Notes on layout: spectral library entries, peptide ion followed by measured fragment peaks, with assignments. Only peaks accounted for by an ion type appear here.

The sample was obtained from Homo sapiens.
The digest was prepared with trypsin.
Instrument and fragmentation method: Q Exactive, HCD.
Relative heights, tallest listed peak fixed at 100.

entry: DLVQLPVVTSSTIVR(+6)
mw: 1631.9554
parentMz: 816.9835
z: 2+
MZ | Rel. Int. | assignment
101.0714 | 5 | imm. Q
169.1343 | 5 | int(PV-CO)
181.1398 | 4 | y1
197.1294 | 8 | int(PV)
201.1234 | 15 | a2
214.1554 | 5 | int(QL-CO)
228.1346 | 14 | int(VQ)
229.1185 | 26 | b2
242.1502 | 4 | int(QL)
328.1866 | 18 | b3
341.2185 | 3 | int(LVQ)
456.2450 | 12 | b4
524.3113 | 2 | y10-NH3++
532.8246 | 3 | y10++
569.3280 | 6 | b5
668.3973 | 3 | y6
769.4526 | 8 | y7
868.5201 | 7 | y8
1064.6418 | 100 | y10
1177.7281 | 12 | y11
1305.7848 | 7 | y12
Reliability: 0.99

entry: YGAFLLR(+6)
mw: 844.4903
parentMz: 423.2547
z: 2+
MZ | Rel. Int. | assignment
120.0812 | 31 | imm. F
136.0760 | 100 | imm. Y
181.1401 | 12 | y1
193.0968 | 6 | a2
221.0926 | 18 | b2
292.1293 | 8 | b3
407.3086 | 6 | y3
554.3746 | 14 | y4
625.4181 | 17 | y5
682.4346 | 53 | y6
Reliability: 0.99